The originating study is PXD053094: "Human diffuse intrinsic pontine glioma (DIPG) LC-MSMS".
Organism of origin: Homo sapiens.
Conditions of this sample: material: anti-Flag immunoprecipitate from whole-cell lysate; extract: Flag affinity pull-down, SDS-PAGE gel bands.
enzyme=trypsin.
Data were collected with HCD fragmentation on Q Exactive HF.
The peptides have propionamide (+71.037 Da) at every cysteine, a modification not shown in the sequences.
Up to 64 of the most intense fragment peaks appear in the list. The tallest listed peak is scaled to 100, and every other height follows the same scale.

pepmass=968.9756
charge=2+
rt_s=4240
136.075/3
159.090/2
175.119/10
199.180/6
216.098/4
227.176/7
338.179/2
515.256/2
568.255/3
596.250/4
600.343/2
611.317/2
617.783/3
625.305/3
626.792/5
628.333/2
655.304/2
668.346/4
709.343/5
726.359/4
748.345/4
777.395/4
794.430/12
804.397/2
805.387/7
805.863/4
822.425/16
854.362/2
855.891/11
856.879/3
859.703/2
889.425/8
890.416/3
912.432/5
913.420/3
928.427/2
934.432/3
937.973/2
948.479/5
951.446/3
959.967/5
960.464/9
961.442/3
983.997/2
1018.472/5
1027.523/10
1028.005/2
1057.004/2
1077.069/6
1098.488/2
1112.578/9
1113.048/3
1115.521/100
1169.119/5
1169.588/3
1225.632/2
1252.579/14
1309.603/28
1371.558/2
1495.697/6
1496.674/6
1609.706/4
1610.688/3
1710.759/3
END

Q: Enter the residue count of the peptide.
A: 15 amino acid residues.

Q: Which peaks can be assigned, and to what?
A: y1 = 175.119; y2 = 338.179; y4 = 625.305; y5 = 726.359; y6 = 889.425; y7 = 1018.472; y8 = 1115.521; y9 = 1252.579; y9++ = 626.792; y10 = 1309.603; y10++ = 655.304; y11 = 1495.697; y11++ = 748.345; y12 = 1609.706; y13 = 1710.759; y13++ = 855.891; y14++ = 912.432; b2 = 227.176; b7 = 822.425; y5-NH3 = 709.343; y8-NH3 = 1098.488; y9-H2O++ = 617.783; b5-NH3 = 611.317; b6-NH3 = 668.346; a2 = 199.180; a7 = 794.430; precursor-H2O++ = 959.967; precursor-NH3++ = 960.464; internal TN = 216.098; imm(Y) = 136.075; imm(W) = 159.090

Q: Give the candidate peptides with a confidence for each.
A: ILTNWGHPEYTCIYR
Confidence in the match: very strong, 99%

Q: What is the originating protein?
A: SUN domain-containing protein 2 (SUN2, Q9UH99), residues 694 to 708.

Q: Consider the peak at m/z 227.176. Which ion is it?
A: The peak at m/z 227.176 belongs to b2, i.e. the first 2 residues (IL), charge 1+.

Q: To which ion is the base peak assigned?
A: The identity of the m/z 1115.521 peak is y8: the last 8 residues (PEYTCIYR), charge 1+.